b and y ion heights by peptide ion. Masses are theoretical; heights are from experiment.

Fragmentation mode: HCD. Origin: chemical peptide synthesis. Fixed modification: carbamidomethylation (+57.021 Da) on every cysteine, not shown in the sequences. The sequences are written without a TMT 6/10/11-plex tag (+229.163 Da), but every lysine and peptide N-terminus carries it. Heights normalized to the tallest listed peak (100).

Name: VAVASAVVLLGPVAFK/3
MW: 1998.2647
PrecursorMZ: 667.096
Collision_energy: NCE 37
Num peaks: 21
329.24 3 b1
376.28 36 y1
395.75 14 y5^2
400.28 7 b2
424.27 2 y6^2
499.34 10 b3
523.34 55 y2
570.38 10 b4
594.38 71 y3
657.41 16 b5
693.45 14 y4
728.45 92 b6
790.50 73 y5
827.52 100 b7
847.52 81 y6
926.59 61 b8
960.61 16 y7
1039.67 21 b9
1073.69 4 y8
1152.76 4 b10
1209.78 5 b11

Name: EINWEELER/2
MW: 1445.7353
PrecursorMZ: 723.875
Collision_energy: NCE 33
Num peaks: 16
175.12 99 y1
304.16 8 y2
359.21 61 b1
417.25 42 y3
472.30 26 b2
546.29 38 y4
586.34 47 b3
675.33 10 y5
772.42 39 b4
861.41 17 y6
901.46 64 b5
975.45 35 y7
1030.50 100 b6
1088.54 62 y8
1143.59 29 b7
1272.63 44 b8

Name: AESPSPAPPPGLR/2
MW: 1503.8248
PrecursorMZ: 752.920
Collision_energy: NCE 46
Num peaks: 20
175.12 56 y1
288.20 5 y2
301.21 75 b1
318.70 2 y6^2
345.22 3 y3
430.25 100 b2
442.28 20 y4
517.28 74 b3
539.33 29 y5
614.33 6 b4
636.38 60 y6
701.37 72 b5
707.42 6 y7
798.42 5 b6
804.47 24 y8
869.46 27 b7
891.50 6 y9
988.56 23 y10
1075.59 16 y11
1204.63 4 y12

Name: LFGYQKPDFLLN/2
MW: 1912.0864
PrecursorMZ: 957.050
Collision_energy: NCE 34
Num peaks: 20
133.06 1 y1
246.14 2 y2
343.25 21 b1
490.32 10 b2
547.34 5 b3
598.37 25 b6^2
646.89 1 b7^2
704.41 100 b8^2
710.41 6 b4
718.38 3 y6
777.94 32 b9^2
834.48 53 b10^2
838.47 7 b5
891.02 37 b11^2
1075.63 3 y7
1195.72 5 b6
1203.69 1 y8
1407.80 1 b8
1423.78 2 y10
1570.85 2 y11

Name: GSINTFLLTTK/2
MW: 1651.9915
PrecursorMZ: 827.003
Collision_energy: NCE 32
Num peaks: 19
287.19 28 b1
374.22 54 b2
376.28 83 y1
477.32 72 y2
487.31 53 b3
578.37 100 y3
601.35 45 b4
691.46 65 y4
702.40 39 b5
804.54 42 y5
849.47 50 b6
951.61 22 y6
962.55 45 b7
1052.66 13 y7
1075.63 34 b8
1166.70 19 y8
1176.68 15 b9
1277.73 5 b10
1279.78 5 y9

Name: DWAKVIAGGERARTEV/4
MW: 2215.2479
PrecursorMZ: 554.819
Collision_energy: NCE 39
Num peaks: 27
118.09 10 y1
288.16 2 y5^2
345.20 39 b1
366.21 11 y6^2
459.24 2 y8^2
480.29 100 b4^2
487.75 2 y9^2
504.28 3 y4
523.27 3 y10^2
529.82 72 b5^2
531.28 11 b2
538.99 4 y13^3
547.99 4 b11^3
562.67 4 y14^3
571.67 3 b12^3
575.31 8 y5
579.81 7 y11^2
586.37 21 b6^2
602.31 10 b3
621.88 9 b7^2
624.69 20 y15^3
629.35 5 y12^2
650.39 4 b8^2
678.91 4 b9^2
731.42 2 y6
743.43 4 b10^2
1045.54 2 y10

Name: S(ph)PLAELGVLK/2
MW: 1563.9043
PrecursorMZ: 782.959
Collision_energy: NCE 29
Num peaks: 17
376.28 21 y1
397.17 100 b1
489.36 14 y2
584.88 2 y9^2
588.43 3 y3
607.31 9 b3
645.45 20 y4
678.34 12 b4
758.53 16 y5
807.39 11 b5
887.58 12 y6
920.47 6 b6
958.61 10 y7
977.49 2 b7
1076.56 4 b8
1168.75 62 y9
1189.64 4 b9